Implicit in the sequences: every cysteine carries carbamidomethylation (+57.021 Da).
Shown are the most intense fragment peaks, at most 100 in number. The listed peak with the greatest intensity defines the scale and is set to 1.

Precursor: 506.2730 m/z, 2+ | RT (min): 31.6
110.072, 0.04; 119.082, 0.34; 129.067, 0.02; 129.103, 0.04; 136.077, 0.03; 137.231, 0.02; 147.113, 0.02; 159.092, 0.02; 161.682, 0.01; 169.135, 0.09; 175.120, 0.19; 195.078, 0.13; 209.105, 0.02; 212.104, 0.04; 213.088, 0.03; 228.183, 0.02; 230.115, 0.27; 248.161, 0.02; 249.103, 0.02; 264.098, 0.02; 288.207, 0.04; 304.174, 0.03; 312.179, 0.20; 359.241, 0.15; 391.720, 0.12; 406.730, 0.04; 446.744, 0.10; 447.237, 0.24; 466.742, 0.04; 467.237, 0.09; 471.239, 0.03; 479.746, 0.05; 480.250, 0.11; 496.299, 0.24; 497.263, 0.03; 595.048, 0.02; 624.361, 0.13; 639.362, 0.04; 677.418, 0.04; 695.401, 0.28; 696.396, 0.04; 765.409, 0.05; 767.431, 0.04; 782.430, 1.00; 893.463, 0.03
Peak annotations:
- 175.120: y(1) +R
- 288.207: y(2) +L
- 359.241: y(3) +A
- 496.299: y(4) +H
- 624.361: y(5) +Q
- 695.401: y(6) +A
- 782.430: y(7) +S
- 391.720: y(7) 2+
- 230.115: b(2) +TQ
- 304.174: y(5)-NH3 2+
- 765.409: y(7)-NH3
- 893.463: y(8)-NH3
- 446.744: y(8)-H2O 2+
- 447.237: y(8)-NH3 2+
- 212.104: b(2)-H2O
- 213.088: b(2)-NH3
- 497.263: p-H2O 2+
- 209.105: HA internal
- 110.072: imm(H)
First choice: TQSAQHALR (0.99)
Mods: none | Chemical formula: C41H70N16O14 | Calculated mass: 1010.5257 Da | Protein: Interleukin enhancer-binding factor 3 (ILF3, Q12906) | Precursor neutral mass: 1010.531 Da | Order not fixed by the main ion series: T1-Q2

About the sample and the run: The sample was sourced from Homo sapiens. Acquired with HCD fragmentation.